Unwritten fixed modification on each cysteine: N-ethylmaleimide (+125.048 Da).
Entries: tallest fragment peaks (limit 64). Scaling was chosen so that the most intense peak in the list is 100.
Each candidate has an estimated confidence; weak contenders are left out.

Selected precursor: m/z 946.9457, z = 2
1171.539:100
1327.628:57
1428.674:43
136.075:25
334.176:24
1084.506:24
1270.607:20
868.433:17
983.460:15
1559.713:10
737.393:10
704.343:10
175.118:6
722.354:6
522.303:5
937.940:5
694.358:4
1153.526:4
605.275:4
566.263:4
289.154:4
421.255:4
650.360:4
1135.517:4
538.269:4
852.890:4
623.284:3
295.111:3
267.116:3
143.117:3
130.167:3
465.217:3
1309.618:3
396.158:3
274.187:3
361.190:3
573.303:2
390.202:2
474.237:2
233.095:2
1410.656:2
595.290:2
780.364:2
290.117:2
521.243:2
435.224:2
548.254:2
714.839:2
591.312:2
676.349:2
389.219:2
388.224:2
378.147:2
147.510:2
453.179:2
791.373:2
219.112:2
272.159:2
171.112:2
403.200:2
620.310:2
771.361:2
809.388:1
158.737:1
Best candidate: GLYMTGVSTDMSQTFVR (confident)
PTMs: none; Formula: C81H129N21O27S2; Neutral mass: 1891.877 Da; Stretches of unproven order: G1-L2
Ions assigned:
ion	m/z
y10	1171.54
y12	1327.63
y13	1428.67
imm(Y)	136.08
b3	334.18
y9	1084.51
y11	1270.61
y7	868.43
y8	983.46
y14	1559.71
y6	737.39
b7-H2O	704.34
y1	175.12
b7	722.35
y4	522.30
p-H2O^2+	937.94
a7	694.36
y10-H2O	1153.53
b6-H2O	605.28
b5	566.26
y3	421.26
y5	650.36
a5	538.27
y15-H2O^2+	852.89
b6	623.28
internal-YM	295.11
internal-YM-CO	267.12
a2	143.12
b4	465.22
y12-H2O	1309.62
internal-YMT	396.16
y2	274.19
internal-MT	233.10
y13-H2O	1410.66
a6	595.29
y14^2+	780.36
internal-MTG	290.12
b5-H2O	548.25
y13^2+	714.84
internal-YMT-H2O	378.15
internal-YMTG	453.18
b8-H2O	791.37
b2	171.11
y14-H2O^2+	771.36
b8	809.39

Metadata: Species in the dataset: Yarrowia lipolytica and Rhodotorula toruloides. Sample conditions: strain: IFO0880; material: cells; method: label-free data-dependent acquisition, Orbitrap Fusion Lumos. Proteins were proteolysed with trypsin. Peptides were fragmented with HCD.